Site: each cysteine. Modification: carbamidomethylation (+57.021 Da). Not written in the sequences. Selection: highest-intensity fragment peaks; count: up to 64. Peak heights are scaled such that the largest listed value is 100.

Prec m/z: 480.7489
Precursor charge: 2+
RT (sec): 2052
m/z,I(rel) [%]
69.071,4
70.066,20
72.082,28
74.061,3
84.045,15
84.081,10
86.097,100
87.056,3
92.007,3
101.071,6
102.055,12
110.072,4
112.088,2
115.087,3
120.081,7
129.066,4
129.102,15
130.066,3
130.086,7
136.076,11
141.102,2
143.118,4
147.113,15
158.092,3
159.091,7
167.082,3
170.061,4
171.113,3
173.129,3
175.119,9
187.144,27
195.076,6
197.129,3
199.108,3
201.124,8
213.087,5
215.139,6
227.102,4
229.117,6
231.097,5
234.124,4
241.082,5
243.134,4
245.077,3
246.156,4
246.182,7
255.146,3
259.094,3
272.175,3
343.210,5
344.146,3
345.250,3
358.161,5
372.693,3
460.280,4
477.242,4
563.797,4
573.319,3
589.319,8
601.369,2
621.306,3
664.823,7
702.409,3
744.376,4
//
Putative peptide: EEIEDVVK
Confidence in the match: secure
Mods: none; Monoisotopic mass: 959.4811 Da; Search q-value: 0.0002; From protein: PseI/NeuA/B-like domain-containing protein (PANT1444_LOCUS19897, A0A7S0I2W6); Protein's organism: Phaeocystis antarctica; Measured neutral mass: 959.483 Da; Stretches of unproven order: none
Interpreted peaks:
72.08: imm V
84.05: imm E-H2O
84.08: imm K-NH3
86.10: imm L/I
102.06: a1
129.10: y1-H2O
130.09: y1-NH3
147.11: y1
215.14: EI-CO internal
231.10: a2
241.08: b2-H2O
243.13: EI internal
245.08: ED internal
246.18: y2
259.09: b2
344.15: EDV internal
345.25: y3
358.16: IED internal
460.28: y4
589.32: y5
702.41: y6

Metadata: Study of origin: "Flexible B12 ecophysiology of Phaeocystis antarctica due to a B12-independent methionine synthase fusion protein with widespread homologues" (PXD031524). The sample derives from Phaeocystis antarctica. Protein digestion was performed with trypsin. Note that the instrument was Q Exactive.